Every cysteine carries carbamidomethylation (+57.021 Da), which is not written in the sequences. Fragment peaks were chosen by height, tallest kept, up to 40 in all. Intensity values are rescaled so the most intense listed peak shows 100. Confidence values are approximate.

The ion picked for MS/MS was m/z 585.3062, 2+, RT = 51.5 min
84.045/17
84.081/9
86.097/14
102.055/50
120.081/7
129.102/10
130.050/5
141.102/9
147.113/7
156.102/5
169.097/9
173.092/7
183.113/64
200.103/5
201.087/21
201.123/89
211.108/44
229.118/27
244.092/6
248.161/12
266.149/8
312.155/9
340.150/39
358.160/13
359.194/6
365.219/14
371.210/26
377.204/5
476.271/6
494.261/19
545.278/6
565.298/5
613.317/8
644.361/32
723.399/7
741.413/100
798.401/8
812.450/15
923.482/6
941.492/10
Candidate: EVEAPPAVETK (prob. 99%)
Modifications: none
Formula: C51H84N12O19
Precursor mass error: +0.2 ppm
Bonds covered: 8 of 10
From protein: Developmentally-regulated plasma membrane polypeptide (LOC100499895, C6SXW7)
Taxon: Glycine max
Precursor neutral mass: 1168.598 Da
Stretches of unproven order: E1-V2, P6-A7
Peak annotations: 84.045 is immonium E-H2O, 84.081 is immonium K-NH3, 102.055 is a1+, 129.102 is y1-H2O+, 141.102 is internal-AP-CO, 147.113 is y1+, 169.097 is internal-AP, 173.092 is internal-EA-CO, 201.087 is internal-EA, 201.123 is a2+, 211.108 is b2-H2O+, 229.118 is b2+, 248.161 is y2+, 266.149 is internal-APP, 340.150 is b3-H2O+, 358.160 is b3+, 359.194 is y3-H2O+, 365.219 is internal-PPAV, 371.210 is y7++, 377.204 is y3+, 476.271 is y4+, 494.261 is internal-PPAVE, 644.361 is y6+, 723.399 is y7-H2O+, 741.413 is y7+, 812.450 is y8+, 923.482 is y9-H2O+, 941.492 is y9+

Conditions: Source organism: Glycine max. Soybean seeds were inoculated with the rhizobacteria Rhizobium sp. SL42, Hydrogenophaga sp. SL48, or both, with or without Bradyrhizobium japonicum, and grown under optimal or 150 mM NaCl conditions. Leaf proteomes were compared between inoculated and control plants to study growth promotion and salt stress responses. Experimental condition: material: leaf; setting: growth chamber, vermiculite; time: 28 days after planting. The peptides result from digestion with trypsin. Measurements were performed with Q Exactive HF as the instrument.